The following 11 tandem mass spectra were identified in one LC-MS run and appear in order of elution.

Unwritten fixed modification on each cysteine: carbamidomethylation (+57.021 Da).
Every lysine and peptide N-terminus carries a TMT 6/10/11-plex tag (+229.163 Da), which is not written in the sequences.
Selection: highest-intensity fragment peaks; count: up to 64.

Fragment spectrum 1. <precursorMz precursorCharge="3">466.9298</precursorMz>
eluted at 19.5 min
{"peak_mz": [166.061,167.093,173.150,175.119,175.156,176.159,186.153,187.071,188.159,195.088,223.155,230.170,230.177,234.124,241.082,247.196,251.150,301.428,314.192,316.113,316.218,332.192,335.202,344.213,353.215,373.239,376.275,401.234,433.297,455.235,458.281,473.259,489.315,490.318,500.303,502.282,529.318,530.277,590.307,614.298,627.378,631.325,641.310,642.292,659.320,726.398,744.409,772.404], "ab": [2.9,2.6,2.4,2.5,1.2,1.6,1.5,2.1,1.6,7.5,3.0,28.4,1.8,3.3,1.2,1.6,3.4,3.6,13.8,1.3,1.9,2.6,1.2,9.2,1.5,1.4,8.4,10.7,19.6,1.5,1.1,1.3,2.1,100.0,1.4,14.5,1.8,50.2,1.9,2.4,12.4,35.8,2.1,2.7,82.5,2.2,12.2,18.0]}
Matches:
1) NGEELHGGK, 0.99
Modified residues: only the fixed ones; Precursor mass error: +0.5 ppm
Identified fragments: 167.09 [int. HG-CO], 187.07 [int. GE], 195.09 [int. HG], 223.16 [int. LH-CO], 230.17 [whole tag], 251.15 [int. LH], 314.19 [y_4^2+], 316.11 [int. GEE], 316.22 [a_1], 344.21 [b_1], 373.24 [a_2], 376.28 [y_1], 401.23 [b_2], 433.30 [y_2], 455.24 [b_6^2+], 490.32 [y_3], 502.28 [a_3], 530.28 [b_3], 627.38 [y_4], 631.33 [a_4], 641.31 [b_4-H2O], 642.29 [b_4-NH3], 659.32 [b_4], 744.41 [a_5], 772.40 [b_5]

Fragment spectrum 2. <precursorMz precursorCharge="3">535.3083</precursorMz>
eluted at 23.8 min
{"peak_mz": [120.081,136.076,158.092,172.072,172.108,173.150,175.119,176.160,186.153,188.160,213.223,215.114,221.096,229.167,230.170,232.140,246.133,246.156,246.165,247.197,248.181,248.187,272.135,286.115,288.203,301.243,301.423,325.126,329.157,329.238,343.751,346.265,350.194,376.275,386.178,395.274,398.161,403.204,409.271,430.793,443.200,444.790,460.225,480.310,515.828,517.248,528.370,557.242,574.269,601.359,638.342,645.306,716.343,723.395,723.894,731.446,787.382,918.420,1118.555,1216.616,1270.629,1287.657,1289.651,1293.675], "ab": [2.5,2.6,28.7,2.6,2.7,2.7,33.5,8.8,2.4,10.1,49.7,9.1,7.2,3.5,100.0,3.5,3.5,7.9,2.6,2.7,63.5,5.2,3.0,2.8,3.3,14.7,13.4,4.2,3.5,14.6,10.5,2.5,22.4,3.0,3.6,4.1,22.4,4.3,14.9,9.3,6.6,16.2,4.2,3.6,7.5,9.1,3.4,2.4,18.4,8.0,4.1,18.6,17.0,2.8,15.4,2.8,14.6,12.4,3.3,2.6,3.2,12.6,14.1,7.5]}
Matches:
1) VKMAAAGGGGGGGR, 0.99
Modified residues: only the fixed ones; Precursor mass error: +0.1 ppm
Identified fragments: 158.09 [y_1-NH3], 172.07 [int. GGG], 175.12 [y_1], 215.11 [y_2-NH3], 230.17 [whole tag], 232.14 [y_2], 272.14 [y_3-NH3], 301.24 [a_1], 329.16 [y_4-NH3], 329.24 [b_1], 343.75 [b_2^2+], 386.18 [y_5-NH3], 403.20 [y_5], 409.27 [b_3^2+], 443.20 [y_6-NH3], 444.79 [b_4^2+], 460.23 [y_6], 480.31 [b_5^2+], 515.83 [b_6^2+], 517.25 [y_7], 557.24 [y_8-NH3], 574.27 [y_8], 601.36 [b_9^2+], 638.34 [y_13^2+], 645.31 [y_9], 716.34 [y_10], 787.38 [y_11], 918.42 [y_12]

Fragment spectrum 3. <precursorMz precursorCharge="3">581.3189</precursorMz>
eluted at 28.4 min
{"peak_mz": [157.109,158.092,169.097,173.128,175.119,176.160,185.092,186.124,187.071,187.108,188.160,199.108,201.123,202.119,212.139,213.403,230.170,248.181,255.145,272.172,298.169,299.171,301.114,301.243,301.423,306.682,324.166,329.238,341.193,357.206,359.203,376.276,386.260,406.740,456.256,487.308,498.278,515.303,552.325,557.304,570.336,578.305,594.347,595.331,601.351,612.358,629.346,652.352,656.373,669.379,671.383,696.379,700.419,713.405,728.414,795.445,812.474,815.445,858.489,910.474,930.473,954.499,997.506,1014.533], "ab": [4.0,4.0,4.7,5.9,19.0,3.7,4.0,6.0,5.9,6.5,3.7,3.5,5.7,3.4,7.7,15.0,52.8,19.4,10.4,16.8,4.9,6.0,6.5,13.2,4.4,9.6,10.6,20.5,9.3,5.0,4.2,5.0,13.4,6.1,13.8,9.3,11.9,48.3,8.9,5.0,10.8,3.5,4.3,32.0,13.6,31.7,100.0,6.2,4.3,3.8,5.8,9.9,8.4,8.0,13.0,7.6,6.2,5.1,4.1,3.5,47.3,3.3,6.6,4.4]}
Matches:
1) VGENVSDVTPSRPR, 0.99
Modified residues: only the fixed ones; Precursor mass error: +1.6 ppm
Identified fragments: 157.11 [y_1-H2O], 158.09 [y_1-NH3], 169.10 [int. VS-H2O], 173.13 [int. VT-CO], 175.12 [y_1], 185.09 [int. PS], 187.07 [int. GE], 187.11 [int. VS], 199.11 [int. TP], 201.12 [int. VT], 230.17 [whole tag], 255.15 [y_2-NH3], 272.17 [y_2], 298.17 [y_5-NH3^2+], 301.11 [int. GEN], 301.24 [a_1], 306.68 [y_5^2+], 329.24 [b_1], 341.19 [int. PSR], 357.21 [y_6^2+], 386.26 [b_2], 406.74 [y_7^2+], 487.31 [a_3], 498.28 [y_4-NH3], 515.30 [b_3], 557.30 [y_10^2+], 594.35 [y_5-H2O], 595.33 [y_5-NH3], 601.35 [a_4], 612.36 [y_5], 629.35 [b_4], 696.38 [y_6-NH3], 700.42 [a_5], 713.41 [y_6], 728.41 [b_5], 795.45 [y_7-NH3], 812.47 [y_7], 815.45 [b_6], 910.47 [y_8-NH3], 930.47 [b_7], 997.51 [y_9-NH3], 1014.53 [y_9]

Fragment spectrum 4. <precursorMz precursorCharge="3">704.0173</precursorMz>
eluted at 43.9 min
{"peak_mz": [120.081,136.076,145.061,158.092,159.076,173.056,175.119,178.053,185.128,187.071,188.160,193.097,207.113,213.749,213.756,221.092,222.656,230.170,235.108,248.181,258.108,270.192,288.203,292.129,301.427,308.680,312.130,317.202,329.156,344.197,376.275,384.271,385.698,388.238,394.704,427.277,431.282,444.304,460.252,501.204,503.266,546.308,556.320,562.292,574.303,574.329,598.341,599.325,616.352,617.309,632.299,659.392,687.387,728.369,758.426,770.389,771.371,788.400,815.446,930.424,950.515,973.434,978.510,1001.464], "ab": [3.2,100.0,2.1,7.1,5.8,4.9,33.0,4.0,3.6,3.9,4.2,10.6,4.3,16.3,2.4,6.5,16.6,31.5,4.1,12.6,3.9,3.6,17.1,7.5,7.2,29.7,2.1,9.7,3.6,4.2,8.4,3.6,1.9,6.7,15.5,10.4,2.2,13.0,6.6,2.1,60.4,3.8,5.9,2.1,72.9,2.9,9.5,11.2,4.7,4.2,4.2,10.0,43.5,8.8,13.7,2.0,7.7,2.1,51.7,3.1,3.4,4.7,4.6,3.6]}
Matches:
1) SADALAGYAASDGDGDRLR, 0.99
Modified residues: only the fixed ones; Precursor mass error: +0.5 ppm
Identified fragments: 136.08 [imm(Y)], 145.06 [int. DG-CO], 158.09 [y_1-NH3], 159.08 [int. AS], 173.06 [int. DG], 175.12 [y_1], 185.13 [int. AL], 187.07 [int. AD], 193.10 [int. GY-CO], 207.11 [int. YA-CO], 221.09 [int. GY], 222.66 [y_3^2+], 230.17 [whole tag], 235.11 [int. YA], 258.11 [int. ADA], 270.19 [y_2-H2O], 288.20 [y_2], 292.13 [int. AGY], 308.68 [y_5^2+], 317.20 [b_1], 329.16 [int. GDR], 385.70 [y_7-H2O^2+], 388.24 [b_2], 394.70 [y_7^2+], 427.28 [y_3-NH3], 444.30 [y_3], 503.27 [b_3], 546.31 [a_4], 574.30 [b_4], 598.34 [y_5-H2O], 599.33 [y_5-NH3], 616.35 [y_5], 659.39 [a_5], 687.39 [b_5], 758.43 [b_6], 770.39 [y_7-H2O], 771.37 [y_7-NH3], 788.40 [y_7], 815.45 [b_7], 950.52 [a_8], 973.43 [y_9-NH3], 978.51 [b_8]

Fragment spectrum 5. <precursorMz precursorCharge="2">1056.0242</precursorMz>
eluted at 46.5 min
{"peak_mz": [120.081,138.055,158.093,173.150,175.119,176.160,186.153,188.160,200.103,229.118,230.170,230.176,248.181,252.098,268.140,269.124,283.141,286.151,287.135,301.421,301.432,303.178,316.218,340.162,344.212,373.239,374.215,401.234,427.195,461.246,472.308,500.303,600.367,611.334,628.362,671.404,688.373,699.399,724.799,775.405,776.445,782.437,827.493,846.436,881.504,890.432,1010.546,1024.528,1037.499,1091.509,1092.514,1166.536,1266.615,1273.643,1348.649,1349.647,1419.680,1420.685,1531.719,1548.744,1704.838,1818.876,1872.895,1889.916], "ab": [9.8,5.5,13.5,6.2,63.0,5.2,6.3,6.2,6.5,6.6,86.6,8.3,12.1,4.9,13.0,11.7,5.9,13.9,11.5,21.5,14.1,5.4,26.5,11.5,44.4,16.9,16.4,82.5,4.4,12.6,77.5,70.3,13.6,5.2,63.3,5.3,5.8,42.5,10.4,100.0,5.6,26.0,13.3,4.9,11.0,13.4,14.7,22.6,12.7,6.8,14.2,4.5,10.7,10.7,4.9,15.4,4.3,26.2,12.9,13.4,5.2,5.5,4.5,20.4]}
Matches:
1) NGVQAM[Oxidation]VEFDSVQSAQR, 0.99
Modified residues: oxidation on M6; Precursor mass error: +1.1 ppm
Identified fragments: 120.08 [imm(F)], 158.09 [y_1-NH3], 175.12 [y_1], 200.10 [int. QA], 229.12 [int. VE], 230.17 [whole tag], 269.12 [int. QSA-H2O], 286.15 [y_2-NH3], 287.14 [int. QSA], 303.18 [y_2], 316.22 [a_1], 344.21 [b_1], 373.24 [a_2], 374.22 [y_3], 401.23 [b_2], 461.25 [y_4], 472.31 [a_3], 500.30 [b_3], 600.37 [a_4], 611.33 [b_4-NH3], 628.36 [b_4], 671.40 [a_5], 688.37 [y_6], 699.40 [b_5], 775.41 [y_7], 782.44 [b_6-CH4SO], 846.44 [b_6], 881.50 [b_7-CH4SO], 890.43 [y_8], 1010.55 [b_8-CH4SO], 1037.50 [y_9], 1166.54 [y_10], 1348.65 [y_12-CH4SO], 1419.68 [y_13-CH4SO]

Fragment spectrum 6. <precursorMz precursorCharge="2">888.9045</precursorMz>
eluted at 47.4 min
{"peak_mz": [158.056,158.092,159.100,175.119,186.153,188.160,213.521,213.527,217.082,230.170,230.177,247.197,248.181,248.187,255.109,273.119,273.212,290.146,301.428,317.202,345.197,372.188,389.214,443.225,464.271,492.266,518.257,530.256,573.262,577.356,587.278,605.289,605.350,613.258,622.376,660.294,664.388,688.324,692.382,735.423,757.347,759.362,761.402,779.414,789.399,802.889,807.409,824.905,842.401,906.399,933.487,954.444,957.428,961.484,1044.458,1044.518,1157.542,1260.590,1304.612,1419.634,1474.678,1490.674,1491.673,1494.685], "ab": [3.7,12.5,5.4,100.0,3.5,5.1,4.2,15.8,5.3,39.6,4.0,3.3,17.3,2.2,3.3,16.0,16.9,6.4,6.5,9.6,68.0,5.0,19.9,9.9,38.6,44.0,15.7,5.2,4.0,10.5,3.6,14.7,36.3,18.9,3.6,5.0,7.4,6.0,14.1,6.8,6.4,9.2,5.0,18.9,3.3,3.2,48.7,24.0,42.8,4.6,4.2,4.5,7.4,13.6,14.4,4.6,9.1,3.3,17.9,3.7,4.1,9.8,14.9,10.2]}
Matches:
1) DFLSDM[Oxidation]AM[Oxidation]SEVDR, 0.99
Modified residues: oxidation on M6 and oxidation on M8; Precursor mass error: +2.0 ppm
Identified fragments: 158.09 [y_1-NH3], 175.12 [y_1], 217.08 [int. SE], 230.17 [whole tag], 273.12 [y_2-NH3], 290.15 [y_2], 317.20 [a_1], 345.20 [b_1], 372.19 [y_3-NH3], 389.21 [y_3], 464.27 [a_2], 492.27 [b_2], 518.26 [y_4], 577.36 [a_3], 587.28 [y_5-H2O], 605.29 [y_5], 605.35 [b_3], 664.39 [a_4], 688.32 [y_6-CH4SO], 692.38 [b_4], 759.36 [y_7-CH4SO], 779.41 [a_5], 789.40 [b_5-H2O], 807.41 [b_5], 906.40 [y_8-CH4SO], 954.44 [b_6], 961.48 [b_7-CH4SO]

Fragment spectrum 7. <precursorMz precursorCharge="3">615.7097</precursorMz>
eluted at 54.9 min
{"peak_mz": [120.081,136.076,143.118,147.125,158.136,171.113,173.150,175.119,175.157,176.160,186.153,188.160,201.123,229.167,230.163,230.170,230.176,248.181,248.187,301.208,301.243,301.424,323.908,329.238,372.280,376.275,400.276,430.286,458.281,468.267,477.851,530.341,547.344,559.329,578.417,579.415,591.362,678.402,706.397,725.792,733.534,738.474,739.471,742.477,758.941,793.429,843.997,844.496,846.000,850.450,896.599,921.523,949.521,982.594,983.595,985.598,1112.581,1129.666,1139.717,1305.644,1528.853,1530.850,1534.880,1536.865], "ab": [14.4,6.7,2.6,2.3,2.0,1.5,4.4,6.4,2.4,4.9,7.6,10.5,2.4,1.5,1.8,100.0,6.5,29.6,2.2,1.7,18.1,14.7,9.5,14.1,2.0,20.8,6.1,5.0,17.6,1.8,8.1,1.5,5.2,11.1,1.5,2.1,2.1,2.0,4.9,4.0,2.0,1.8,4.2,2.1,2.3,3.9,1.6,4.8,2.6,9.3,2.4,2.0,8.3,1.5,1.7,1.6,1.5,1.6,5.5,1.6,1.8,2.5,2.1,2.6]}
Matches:
1) VETFSGVYKK, 0.99
Modified residues: only the fixed ones; Precursor mass error: +3.1 ppm
Identified fragments: 120.08 [imm(F)], 136.08 [imm(Y)], 230.17 [whole tag], 301.24 [a_1], 329.24 [b_1], 376.28 [y_1], 430.29 [a_2], 458.28 [b_2], 559.33 [b_3], 678.40 [a_4], 706.40 [b_4], 733.53 [y_2], 758.94 [y_9^2+], 793.43 [b_5], 850.45 [b_6], 896.60 [y_3], 921.52 [a_7], 949.52 [b_7], 1112.58 [b_8], 1139.72 [y_6]

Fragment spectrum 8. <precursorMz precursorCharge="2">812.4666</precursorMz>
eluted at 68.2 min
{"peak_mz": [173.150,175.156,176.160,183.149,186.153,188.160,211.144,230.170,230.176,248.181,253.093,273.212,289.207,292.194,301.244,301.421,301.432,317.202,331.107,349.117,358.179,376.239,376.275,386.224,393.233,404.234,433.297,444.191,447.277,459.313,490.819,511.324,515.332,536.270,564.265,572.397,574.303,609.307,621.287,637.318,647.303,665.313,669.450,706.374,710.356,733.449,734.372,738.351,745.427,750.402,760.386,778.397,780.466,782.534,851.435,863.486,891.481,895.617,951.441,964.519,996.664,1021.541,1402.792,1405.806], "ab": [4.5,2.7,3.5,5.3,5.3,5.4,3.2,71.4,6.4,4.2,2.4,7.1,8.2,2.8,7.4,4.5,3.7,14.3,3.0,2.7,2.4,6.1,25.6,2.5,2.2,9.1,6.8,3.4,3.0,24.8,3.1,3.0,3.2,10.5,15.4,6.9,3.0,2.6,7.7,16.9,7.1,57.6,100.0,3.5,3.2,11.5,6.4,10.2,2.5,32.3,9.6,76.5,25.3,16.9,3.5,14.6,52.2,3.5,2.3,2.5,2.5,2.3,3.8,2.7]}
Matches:
1) SSCTIIPLM[Oxidation]K, 0.99
Modified residues: oxidation on M9; Precursor mass error: +2.8 ppm
Identified fragments: 230.17 [whole tag], 289.21 [a_1], 317.20 [b_1], 331.11 [int. SCT-H2O], 349.12 [int. SCT], 358.18 [int. PLM[Oxidation]], 376.24 [a_2], 376.28 [y_1], 386.22 [b_2-H2O], 404.23 [b_2], 459.31 [y_2-CH4SO], 536.27 [a_3], 564.27 [b_3], 572.40 [y_3-CH4SO], 637.32 [a_4], 647.30 [b_4-H2O], 665.31 [b_4], 669.45 [y_4-CH4SO], 733.45 [y_4], 750.40 [a_5], 760.39 [b_5-H2O], 778.40 [b_5], 780.47 [p-CH4SO^2+], 782.53 [y_5-CH4SO], 863.49 [a_6], 891.48 [b_6], 895.62 [y_6-CH4SO], 996.66 [y_7-CH4SO]

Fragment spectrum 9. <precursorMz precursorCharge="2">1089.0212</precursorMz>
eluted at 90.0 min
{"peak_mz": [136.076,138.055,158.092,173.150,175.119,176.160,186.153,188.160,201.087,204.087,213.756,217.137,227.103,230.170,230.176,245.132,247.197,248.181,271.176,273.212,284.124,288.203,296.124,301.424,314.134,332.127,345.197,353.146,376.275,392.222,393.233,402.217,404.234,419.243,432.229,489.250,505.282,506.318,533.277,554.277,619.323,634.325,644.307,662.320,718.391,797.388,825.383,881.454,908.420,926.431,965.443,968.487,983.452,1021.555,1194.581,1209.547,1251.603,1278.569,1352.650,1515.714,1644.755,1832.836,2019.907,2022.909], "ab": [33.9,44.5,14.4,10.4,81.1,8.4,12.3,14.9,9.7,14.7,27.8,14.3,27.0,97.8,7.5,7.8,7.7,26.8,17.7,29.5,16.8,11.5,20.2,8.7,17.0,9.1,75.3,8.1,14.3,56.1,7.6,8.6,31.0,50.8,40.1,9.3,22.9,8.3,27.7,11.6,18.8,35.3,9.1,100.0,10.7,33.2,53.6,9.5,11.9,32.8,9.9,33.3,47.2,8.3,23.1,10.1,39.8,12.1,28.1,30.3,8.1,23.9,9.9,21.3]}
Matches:
1) DSTEYTGPESYVAEMIR, 0.99
Modified residues: only the fixed ones; Precursor mass error: +3.7 ppm
Identified fragments: 136.08 [imm(Y)], 158.09 [y_1-NH3], 175.12 [y_1], 201.09 [int. AE], 217.14 [int. MI-CO], 227.10 [int. PE], 230.17 [whole tag], 245.13 [int. MI], 271.18 [y_2-NH3], 284.12 [int. GPE], 288.20 [y_2], 296.12 [int. PES-H2O], 314.13 [int. PES], 332.13 [int. AEM], 345.20 [b_1], 402.22 [y_3-NH3], 404.23 [a_2], 419.24 [y_3], 432.23 [b_2], 505.28 [a_3], 533.28 [b_3], 619.32 [y_5], 634.33 [a_4], 644.31 [b_4-H2O], 662.32 [b_4], 718.39 [y_6], 797.39 [a_5], 825.38 [b_5], 881.45 [y_7], 908.42 [b_6-H2O], 926.43 [b_6], 965.44 [b_7-H2O], 968.49 [y_8], 983.45 [b_7], 1194.58 [y_10], 1209.55 [b_9], 1251.60 [y_11], 1278.57 [b_10-H2O], 1352.65 [y_12], 1515.71 [y_13], 1644.76 [y_14], 1832.84 [y_16]

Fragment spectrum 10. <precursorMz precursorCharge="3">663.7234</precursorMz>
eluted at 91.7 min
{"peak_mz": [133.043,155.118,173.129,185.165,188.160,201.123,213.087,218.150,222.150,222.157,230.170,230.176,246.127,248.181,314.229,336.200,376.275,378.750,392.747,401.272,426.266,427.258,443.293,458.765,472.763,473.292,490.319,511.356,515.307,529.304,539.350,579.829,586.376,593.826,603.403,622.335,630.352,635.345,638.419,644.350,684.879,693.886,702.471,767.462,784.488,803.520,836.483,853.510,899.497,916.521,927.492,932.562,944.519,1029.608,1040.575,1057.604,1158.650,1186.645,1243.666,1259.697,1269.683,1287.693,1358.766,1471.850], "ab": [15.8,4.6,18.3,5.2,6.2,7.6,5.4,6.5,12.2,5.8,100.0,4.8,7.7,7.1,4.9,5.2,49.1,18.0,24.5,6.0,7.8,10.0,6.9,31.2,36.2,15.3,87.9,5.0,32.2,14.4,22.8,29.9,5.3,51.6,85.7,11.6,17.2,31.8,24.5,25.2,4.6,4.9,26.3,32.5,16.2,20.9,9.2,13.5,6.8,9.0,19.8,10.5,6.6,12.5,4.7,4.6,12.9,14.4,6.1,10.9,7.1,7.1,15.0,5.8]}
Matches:
1) GRLVECLETVLNK, 0.99
Modified residues: only the fixed ones; Precursor mass error: -0.5 ppm
Identified fragments: 133.04 [imm(C(cam))], 173.13 [int. TV-CO], 201.12 [int. TV], 222.15 [b_2^2+], 230.17 [whole tag], 376.28 [y_1], 392.75 [b_5^2+], 426.27 [b_2-NH3], 443.29 [b_2], 472.76 [b_6^2+], 473.29 [y_2-NH3], 490.32 [y_2], 529.30 [b_7^2+], 539.35 [b_3-NH3], 586.38 [y_3-NH3], 593.83 [b_8^2+], 603.40 [y_3], 635.35 [b_9-H2O^2+], 638.42 [b_4-NH3], 644.35 [b_9^2+], 684.88 [b_10-H2O^2+], 693.89 [b_10^2+], 702.47 [y_4], 767.46 [b_5-NH3], 784.49 [b_5], 803.52 [y_5], 916.52 [a_6], 927.49 [b_6-NH3], 932.56 [y_6], 944.52 [b_6], 1029.61 [a_7], 1040.58 [b_7-NH3], 1057.60 [b_7], 1158.65 [a_8], 1186.65 [b_8], 1259.70 [a_9], 1269.68 [b_9-H2O], 1287.69 [b_9]

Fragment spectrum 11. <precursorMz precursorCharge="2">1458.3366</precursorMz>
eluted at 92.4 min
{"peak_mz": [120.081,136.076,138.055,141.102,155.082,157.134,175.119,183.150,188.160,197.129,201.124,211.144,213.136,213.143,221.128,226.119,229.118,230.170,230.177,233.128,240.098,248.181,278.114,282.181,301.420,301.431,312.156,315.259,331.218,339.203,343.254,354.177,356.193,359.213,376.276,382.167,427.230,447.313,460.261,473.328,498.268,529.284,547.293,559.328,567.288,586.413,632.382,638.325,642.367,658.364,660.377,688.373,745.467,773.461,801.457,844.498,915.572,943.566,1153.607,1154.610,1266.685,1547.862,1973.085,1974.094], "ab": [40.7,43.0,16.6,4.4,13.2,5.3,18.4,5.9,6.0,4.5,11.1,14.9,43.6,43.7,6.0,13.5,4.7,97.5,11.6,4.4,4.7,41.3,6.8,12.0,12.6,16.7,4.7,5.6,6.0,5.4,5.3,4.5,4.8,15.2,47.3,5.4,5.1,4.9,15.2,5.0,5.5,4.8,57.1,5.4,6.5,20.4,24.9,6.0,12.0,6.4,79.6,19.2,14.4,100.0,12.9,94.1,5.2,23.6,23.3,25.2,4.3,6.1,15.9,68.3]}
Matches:
1) ETSLLAVPGALSPLAIPNAAAAAAAAAAGR, 0.90
Modified residues: only the fixed ones; Precursor mass error: +4.9 ppm
Identified fragments: 175.12 [y_1], 226.12 [int. PGA], 230.17 [whole tag], 282.18 [int. PLA], 331.22 [a_1], 339.20 [int. PGAL], 354.18 [int. PNAA], 359.21 [b_1], 460.26 [b_2], 529.28 [b_3-H2O], 547.29 [b_3], 632.38 [a_4], 642.37 [b_4-H2O], 658.36 [y_8], 660.38 [b_4], 745.47 [a_5], 773.46 [b_5], 844.50 [b_6], 915.57 [a_7], 943.57 [b_7], 1153.61 [y_14], 1154.61 [y_14 isotope], 1266.69 [y_15], 1547.86 [y_18], 1973.09 [y_23]

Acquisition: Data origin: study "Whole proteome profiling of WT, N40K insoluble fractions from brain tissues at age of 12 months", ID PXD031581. Species of origin: Mus musculus. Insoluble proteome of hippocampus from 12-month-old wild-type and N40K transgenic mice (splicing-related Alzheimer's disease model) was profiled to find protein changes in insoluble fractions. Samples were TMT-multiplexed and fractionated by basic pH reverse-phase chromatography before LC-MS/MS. The sample: run type: fraction series; material: hippocampus; time: 12 months of age; extract: RIPA-insoluble fraction (8 M urea, 2% SDS); tmt mix: wild type and N40K transgenic; fraction: 29. Digestion enzyme: trypsin. Fragmentation by HCD; spectra measured on Q Exactive HF.